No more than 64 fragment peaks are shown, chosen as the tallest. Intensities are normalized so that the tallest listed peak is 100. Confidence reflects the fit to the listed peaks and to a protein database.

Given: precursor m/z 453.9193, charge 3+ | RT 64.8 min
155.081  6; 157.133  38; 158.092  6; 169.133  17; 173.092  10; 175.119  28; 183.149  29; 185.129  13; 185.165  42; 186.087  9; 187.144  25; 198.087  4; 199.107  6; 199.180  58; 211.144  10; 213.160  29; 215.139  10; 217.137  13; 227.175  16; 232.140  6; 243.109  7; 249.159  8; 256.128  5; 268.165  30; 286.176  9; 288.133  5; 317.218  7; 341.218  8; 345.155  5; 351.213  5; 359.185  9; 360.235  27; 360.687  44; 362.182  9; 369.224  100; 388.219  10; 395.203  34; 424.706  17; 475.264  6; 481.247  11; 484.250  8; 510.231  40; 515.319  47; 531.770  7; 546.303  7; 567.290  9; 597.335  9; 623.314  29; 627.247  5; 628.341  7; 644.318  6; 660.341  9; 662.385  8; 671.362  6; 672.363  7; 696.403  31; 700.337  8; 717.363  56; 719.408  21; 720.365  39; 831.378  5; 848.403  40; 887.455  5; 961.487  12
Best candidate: IIATLMGNADKGR (99%)
Mods: none; Chemical formula: C57H102N18O18S; Share of listed intensity explained: 33%; Taxon: Ruegeria pomeroyi
Peak annotations: a2 at 199.180 | y7 at 717.363 | y8 at 848.403 | internal IAT-H2O at 268.165 | y1 at 175.119 | y3 at 360.235 | y8^2 at 424.706 | b2 at 227.175 | y9 at 961.487 | y9^2 at 481.247 | y6 at 660.341 | y7^2 at 359.185 | y11^2 at 567.290 | internal IAT at 286.176 | y7-NH3 at 700.337 | y10^2 at 531.770 | y5 at 546.303 | y4 at 475.264 | y2 at 232.140 | y1-NH3 at 158.092 | y8-NH3 at 831.378
Looks chimeric with: GGAGFPTGLK, charge 2, m/z 452.75; its peaks: b3 at 186.087 | b4 at 243.109 | y3 at 317.218 | y5 at 515.319 | y6 at 662.385 | y7 at 719.408

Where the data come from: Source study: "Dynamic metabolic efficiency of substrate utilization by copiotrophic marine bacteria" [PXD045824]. Species listed for the study: Alteromonas macleodii and Ruegeria pomeroyi DSS-3. Experimental condition: strain: DSS-3; material: cells; medium: acetate. Peptides were generated by digestion with trypsin. Spectrometer: Orbitrap Fusion.